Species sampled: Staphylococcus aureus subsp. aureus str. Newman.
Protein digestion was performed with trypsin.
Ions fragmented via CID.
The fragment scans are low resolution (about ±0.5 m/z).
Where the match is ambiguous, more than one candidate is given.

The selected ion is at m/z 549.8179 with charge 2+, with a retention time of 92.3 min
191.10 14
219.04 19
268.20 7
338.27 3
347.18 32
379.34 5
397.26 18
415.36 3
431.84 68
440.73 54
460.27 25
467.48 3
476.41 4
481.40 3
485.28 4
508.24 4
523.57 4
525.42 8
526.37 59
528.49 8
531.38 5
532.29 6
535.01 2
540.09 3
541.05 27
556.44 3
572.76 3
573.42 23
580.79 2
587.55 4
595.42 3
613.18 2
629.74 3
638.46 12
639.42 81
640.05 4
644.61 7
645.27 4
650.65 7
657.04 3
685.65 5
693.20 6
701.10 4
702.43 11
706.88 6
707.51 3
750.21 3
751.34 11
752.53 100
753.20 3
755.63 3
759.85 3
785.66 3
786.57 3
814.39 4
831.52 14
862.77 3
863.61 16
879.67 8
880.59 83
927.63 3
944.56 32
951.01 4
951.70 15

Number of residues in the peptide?
It contains 9 residues.

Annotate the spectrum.
268.20 [y2] | 397.26 [y3] | 526.37 [y4] | 639.42 [y5] | 752.53 [y6] | 880.59 [y7] | 440.73 [y7^2] | 951.70 [y8] | 219.04 [b2] | 347.18 [b3] | 460.27 [b4] | 573.42 [b5] | 702.43 [b6] | 831.52 [b7] | 944.56 [b8] | 379.34 [y3-18] | 508.24 [y4-18] | 863.61 [y7-17] | 431.84 [y7-18^2] | 556.44 [b5-17] | 814.39 [b7-17] | 191.10 [a2] | 541.05 [precursor-18^2]

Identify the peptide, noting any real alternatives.
FAQLLEEIK(+8) (99%)

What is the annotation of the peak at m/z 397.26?
That peak, m/z 397.26, is y3: the last 3 residues (EIK), charge 1+.